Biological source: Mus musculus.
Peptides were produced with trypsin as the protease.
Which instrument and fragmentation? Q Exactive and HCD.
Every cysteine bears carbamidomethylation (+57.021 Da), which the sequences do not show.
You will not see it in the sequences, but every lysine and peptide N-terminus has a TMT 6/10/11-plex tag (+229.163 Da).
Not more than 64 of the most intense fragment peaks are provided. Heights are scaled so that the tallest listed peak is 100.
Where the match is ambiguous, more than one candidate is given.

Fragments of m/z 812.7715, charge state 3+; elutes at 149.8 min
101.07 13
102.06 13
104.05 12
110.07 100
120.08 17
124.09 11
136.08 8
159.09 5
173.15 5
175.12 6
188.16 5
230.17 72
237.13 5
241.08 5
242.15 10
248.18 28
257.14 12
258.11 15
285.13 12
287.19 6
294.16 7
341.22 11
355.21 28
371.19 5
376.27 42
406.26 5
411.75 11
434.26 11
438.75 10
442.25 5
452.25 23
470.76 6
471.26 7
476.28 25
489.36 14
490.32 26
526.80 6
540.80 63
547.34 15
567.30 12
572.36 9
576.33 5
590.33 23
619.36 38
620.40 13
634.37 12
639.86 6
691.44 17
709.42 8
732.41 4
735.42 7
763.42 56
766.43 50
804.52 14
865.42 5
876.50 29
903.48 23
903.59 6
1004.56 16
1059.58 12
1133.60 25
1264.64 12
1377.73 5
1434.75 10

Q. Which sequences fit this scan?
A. GFLSELQEMLGVHFENK (near certain)

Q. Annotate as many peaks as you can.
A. 376.27 [y1 +K], 490.32 [y2 +N], 619.36 [y3 +E], 766.43 [y4 +F], 903.48 [y5 +H], 452.25 [y5++], 1059.58 [y7 +GV], 287.19 [b1 +G], 434.26 [b2 +F], 547.34 [b3 +L], 634.37 [b4 +S], 763.42 [b5 +E], 876.50 [b6 +L], 1004.56 [b7 +Q], 1133.60 [b8 +E], 1264.64 [b9 +M], 1377.73 [b10 +L], 1434.75 [b11 +G], 406.26 [a2], 735.42 [a5], 237.13 [int VH], 242.15 [int LQ], 257.14 [int HF-CO], 258.11 [int QE], 285.13 [int HF], 294.16 [int GVH], 371.19 [int ELQ], 101.07 [imm. Q], 102.06 [imm. E], 104.05 [imm. M], 110.07 [imm. H], 120.08 [imm. F], 230.17 [whole tag]

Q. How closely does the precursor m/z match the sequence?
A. Referenced to the computed m/z of 812.7714, the error is +0.1 ppm.

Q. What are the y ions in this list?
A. y1, y2, y3, y4, y5 and y7.